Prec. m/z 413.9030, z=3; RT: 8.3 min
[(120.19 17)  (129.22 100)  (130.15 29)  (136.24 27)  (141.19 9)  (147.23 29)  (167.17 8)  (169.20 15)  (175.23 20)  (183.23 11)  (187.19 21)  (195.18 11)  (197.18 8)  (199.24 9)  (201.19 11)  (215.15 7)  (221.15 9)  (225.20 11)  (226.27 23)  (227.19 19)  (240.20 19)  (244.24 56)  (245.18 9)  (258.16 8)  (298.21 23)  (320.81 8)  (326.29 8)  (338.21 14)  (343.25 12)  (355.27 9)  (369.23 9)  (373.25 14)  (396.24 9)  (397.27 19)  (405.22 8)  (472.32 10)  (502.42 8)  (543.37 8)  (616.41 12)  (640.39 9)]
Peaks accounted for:
| m/z | ion |
|---|---|
| 129.22 | y1-H2O |
| 244.24 | y2 or b2 |
| 147.23 | y1 |
| 226.27 | y2-H2O or b2-H2O |
| 343.25 | y3 or b3 |
| 472.32 | y4 or b4 |
| 640.39 | y6 |
| 320.81 | y6++ |
| 543.37 | y5 |
Top candidate: KDVEKPAEVPK
Match confidence: very strong, 98%
Modified residues: none | Elemental formula: C55H94N14O18 | Calculated mass: 1238.6871 Da | Matched intensity: 38% | Bond coverage: 3 of 10 | Protein match: Eukaryotic translation initiation factor 3 subunit J (LOC409796, A0A7M7R9P3) | Species: Apis mellifera | Stretches of unproven order: K1-K5, A7-P10

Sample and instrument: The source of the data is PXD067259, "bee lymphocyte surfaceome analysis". The sample material stems from Apis mellifera. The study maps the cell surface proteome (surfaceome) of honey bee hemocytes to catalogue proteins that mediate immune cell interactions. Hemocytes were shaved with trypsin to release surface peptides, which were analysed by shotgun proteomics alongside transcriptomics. Sample details: material: hemocytes; extract: cell-surface tryptic shaving peptides. Digestion protease: trypsin. MS instrument: Orbitrap Exploris 240 | fragmentation: HCD. Low-resolution MS/MS; allow 0.5 m/z on fragment masses.